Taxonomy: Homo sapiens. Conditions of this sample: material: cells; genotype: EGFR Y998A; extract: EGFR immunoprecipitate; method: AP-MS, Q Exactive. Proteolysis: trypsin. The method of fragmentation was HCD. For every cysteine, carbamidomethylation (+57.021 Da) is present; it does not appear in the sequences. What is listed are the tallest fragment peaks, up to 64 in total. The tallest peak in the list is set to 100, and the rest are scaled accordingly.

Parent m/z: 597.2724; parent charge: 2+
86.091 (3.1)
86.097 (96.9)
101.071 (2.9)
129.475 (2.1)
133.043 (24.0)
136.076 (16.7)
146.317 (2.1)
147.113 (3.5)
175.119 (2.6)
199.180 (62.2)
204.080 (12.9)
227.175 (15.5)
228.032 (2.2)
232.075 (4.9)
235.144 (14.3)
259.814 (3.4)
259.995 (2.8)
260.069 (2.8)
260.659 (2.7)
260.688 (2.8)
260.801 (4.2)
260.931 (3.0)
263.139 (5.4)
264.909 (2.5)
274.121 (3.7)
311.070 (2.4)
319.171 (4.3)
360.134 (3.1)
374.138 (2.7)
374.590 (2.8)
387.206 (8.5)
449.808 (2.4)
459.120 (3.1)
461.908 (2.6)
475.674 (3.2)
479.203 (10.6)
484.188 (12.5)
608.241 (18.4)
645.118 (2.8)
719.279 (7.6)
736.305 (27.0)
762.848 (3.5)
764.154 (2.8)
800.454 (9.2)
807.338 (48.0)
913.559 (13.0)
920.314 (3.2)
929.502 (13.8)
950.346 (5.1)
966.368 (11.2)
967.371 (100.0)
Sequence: IICAQQ(deam)CSGR [99%]
Chemical formula: C46H80N16O17S2; Mass error: -2.2 ppm; Share of listed intensity explained: 76%; Taxon: Homo sapiens; Measured neutral mass: 1192.530 Da; Order taken from the database: S8-G9
What each peak is: 86.10 [Imm-L/I]; 101.07 [Imm-Q]; 133.04 [Imm-C(cam)]; 175.12 [y1+]; 199.18 [a2+]; 204.08 [int CA-CO]; 227.18 [b2+]; 232.08 [int CA]; 274.12 [int IC]; 319.17 [y3+]; 360.13 [int CAQ]; 387.21 [b3+]; 475.67 [y8-NH3++]; 479.20 [y4+]; 484.19 [y8++]; 608.24 [y5+]; 719.28 [y6-NH3+]; 736.31 [y6+]; 807.34 [y7+]; 950.35 [y8-NH3+]; 967.37 [y8+]